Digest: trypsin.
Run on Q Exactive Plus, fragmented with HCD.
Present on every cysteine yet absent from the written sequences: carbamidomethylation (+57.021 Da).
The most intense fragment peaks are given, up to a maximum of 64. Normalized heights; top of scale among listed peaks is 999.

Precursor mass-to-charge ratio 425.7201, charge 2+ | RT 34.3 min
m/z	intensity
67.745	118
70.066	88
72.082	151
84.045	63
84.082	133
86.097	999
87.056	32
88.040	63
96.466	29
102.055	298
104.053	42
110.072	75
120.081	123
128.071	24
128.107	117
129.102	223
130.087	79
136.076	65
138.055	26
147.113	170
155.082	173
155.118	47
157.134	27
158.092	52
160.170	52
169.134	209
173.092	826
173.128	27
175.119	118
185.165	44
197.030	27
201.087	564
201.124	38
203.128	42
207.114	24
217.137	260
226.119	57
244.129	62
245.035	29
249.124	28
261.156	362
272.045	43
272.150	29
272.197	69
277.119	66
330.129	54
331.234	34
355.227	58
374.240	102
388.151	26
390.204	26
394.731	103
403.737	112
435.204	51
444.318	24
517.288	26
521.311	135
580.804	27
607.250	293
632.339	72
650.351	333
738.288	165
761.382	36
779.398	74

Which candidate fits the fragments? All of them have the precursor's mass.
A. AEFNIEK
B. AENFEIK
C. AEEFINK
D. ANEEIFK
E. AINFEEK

Answer: C, AEEFINK.

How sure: confident, 99%
Peak annotations: [(84.045, "imm. E-H2O"), (84.082, "imm. K-NH3"), (86.097, "imm. L/I"), (87.056, "imm. N"), (102.055, "imm. E"), (120.081, "imm. F"), (129.102, "y_1-H2O+"), (130.087, "y_1-NH3+"), (147.113, "y_1+"), (173.092, "a_2+"), (201.087, "b_2+"), (244.129, "y_2-NH3+"), (249.124, "int(EF-CO)"), (261.156, "y_2+"), (277.119, "int(EF)"), (330.129, "b_3+"), (374.240, "y_3+"), (390.204, "y_6++"), (521.311, "y_4+"), (632.339, "y_5-H2O+"), (650.351, "y_5+"), (761.382, "y_6-H2O+"), (779.398, "y_6+")]